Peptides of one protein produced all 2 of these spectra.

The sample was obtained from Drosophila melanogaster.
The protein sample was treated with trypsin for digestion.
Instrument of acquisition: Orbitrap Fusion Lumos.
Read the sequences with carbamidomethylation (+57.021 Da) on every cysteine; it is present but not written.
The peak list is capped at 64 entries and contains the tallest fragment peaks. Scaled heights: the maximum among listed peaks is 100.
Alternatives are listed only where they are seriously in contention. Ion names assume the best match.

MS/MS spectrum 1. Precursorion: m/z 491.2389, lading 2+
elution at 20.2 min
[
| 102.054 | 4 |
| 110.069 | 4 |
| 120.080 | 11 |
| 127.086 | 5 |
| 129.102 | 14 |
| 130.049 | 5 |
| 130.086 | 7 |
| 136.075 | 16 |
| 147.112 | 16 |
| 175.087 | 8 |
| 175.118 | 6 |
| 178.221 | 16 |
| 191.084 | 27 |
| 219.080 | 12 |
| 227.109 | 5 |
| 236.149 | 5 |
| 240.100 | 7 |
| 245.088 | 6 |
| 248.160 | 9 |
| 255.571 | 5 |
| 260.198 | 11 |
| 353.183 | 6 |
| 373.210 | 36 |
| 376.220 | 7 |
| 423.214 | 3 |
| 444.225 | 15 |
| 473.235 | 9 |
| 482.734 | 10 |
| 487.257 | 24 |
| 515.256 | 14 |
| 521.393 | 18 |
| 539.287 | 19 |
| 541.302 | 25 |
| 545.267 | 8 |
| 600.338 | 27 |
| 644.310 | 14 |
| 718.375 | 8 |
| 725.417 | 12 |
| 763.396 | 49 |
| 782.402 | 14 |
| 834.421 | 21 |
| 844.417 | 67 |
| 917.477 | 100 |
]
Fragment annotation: {"147.112": "y1 +K", "373.210": "y3 +PE", "487.257": "y4 +N", "600.338": "y5 +I", "763.396": "y6 +Y", "834.421": "y7 +A", "219.080": "b2 +M[+15.9949]A", "129.102": "y1-H2O", "130.086": "y1-NH3", "191.084": "a2", "482.734": "precursor-NH3 2+", "102.054": "Imm-E", "136.075": "Imm-Y"}
Match: M[+15.9949]AYINPEK (99%)

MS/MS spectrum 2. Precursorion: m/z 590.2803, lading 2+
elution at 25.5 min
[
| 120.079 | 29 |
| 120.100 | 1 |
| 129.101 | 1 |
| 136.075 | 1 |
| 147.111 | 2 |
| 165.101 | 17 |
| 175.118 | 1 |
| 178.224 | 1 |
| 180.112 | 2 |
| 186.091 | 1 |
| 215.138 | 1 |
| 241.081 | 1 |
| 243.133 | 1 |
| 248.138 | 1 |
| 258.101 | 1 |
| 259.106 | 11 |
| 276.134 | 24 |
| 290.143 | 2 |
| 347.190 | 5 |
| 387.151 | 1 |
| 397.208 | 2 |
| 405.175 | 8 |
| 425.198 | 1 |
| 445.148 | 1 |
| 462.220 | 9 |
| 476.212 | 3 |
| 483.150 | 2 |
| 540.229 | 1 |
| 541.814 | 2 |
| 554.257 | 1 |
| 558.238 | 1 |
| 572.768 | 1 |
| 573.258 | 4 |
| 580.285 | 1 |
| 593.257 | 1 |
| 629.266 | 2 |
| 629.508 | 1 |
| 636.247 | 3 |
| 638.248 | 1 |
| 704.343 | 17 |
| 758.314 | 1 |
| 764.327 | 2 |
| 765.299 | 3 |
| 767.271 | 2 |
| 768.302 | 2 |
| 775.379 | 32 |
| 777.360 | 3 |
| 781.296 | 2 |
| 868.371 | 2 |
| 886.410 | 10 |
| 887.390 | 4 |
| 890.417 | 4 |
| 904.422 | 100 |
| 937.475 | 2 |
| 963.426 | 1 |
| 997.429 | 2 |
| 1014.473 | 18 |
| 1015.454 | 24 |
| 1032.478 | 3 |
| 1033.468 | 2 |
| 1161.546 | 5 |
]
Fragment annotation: {"147.111": "y1 +K", "347.190": "y3 +AE", "462.220": "y4 +D", "704.343": "y6 +LE", "775.379": "y7 +A", "1032.478": "y9 +QE", "276.134": "b2 +FQ", "405.175": "b3 +E", "476.212": "b4 +A", "129.101": "y1-H2O", "1014.473": "y9-H2O", "259.106": "b2-NH3", "248.138": "a2", "215.138": "internal LE-CO", "243.133": "internal LE", "120.079": "Imm-F"}
Match: FQEALEDAEK (99%)

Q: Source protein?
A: Stress-induced-phosphoprotein 1 (Stip1, Q9VPN5).

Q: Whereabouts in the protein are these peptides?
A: FQEALEDAEK (54-63), MAYINPEK (302-309).

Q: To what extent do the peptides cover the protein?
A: Together they cover 18 out of 490 residues (4%).